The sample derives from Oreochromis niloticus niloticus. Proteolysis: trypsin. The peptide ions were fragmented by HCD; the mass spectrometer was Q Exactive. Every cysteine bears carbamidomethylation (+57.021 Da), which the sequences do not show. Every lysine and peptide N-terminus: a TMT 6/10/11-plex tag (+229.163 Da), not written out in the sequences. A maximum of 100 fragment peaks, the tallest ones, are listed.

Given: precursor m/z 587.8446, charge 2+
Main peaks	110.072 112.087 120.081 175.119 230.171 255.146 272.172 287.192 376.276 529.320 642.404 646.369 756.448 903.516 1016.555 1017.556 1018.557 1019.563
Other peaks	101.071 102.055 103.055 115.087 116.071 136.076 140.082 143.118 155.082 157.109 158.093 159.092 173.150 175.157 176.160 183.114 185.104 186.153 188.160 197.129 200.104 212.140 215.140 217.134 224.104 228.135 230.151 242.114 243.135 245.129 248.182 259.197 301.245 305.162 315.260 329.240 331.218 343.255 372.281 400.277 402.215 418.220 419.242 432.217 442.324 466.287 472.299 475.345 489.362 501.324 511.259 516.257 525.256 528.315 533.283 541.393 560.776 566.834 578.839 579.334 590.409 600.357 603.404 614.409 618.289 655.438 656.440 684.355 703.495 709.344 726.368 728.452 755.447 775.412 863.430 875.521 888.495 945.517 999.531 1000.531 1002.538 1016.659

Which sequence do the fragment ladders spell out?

Precursor m/z 587.8446, charge 2+, neutral mass 1173.675 Da.

y series (read from the C-terminus; start 19.018, water plus a proton):
y1 175.119: +156.101 = R
y2 272.172: +97.053 = P
y3 419.242: +147.070 = F
y4 533.283: +114.041 = N
y5 646.369: +113.086 = L/I
y6 775.412: +129.043 = E
y7 888.495: +113.083 = L/I
Last y ion to whole peptide (MH+): 286.19 = G with the terminal +229.16

b ions read from the N-terminal end; the starting point is a proton (1.007):
b1 287.192: +286.185 = G with the terminal +229.16
b2 400.277: +113.085 = L/I
b3 529.320: +129.043 = E
b4 642.404: +113.084 = L/I
b5 756.448: +114.044 = N
b6 903.516: +147.068 = F
How far from the last b ion to MH+ minus water? 253.16 = a gap consistent with P + R

Calculated mass 1173.671 Da; matched peptide GLEINFPR. The mass differences alone cannot distinguish L from I.

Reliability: confident, 99%
Peak assignments: 175.119: y1 | 272.172: y2 | 419.242: y3 | 533.283: y4 | 646.369: y5 | 775.412: y6 | 888.495: y7 | 287.192: b1 | 400.277: b2 | 529.320: b3 | 642.404: b4 | 756.448: b5 | 903.516: b6 | 157.109: y1-H2O | 158.093: y1-NH3 | 255.146: y2-NH3 | 402.215: y3-NH3 | 516.257: y4-NH3 | 259.197: a1 | 372.281: a2 | 501.324: a3 | 614.409: a4 | 728.452: a5 | 875.521: a6 | 578.839: precursor-H2O^2 | 579.334: precursor-NH3^2 | 215.140: internal-LE-CO | 217.134: internal-FP-CO | 228.135: internal-IN | 243.135: internal-LE | 245.129: internal-FP | 102.055: Imm-E | 112.087: Imm-R-NH3 | 120.081: Imm-F | 230.171: cleaved tag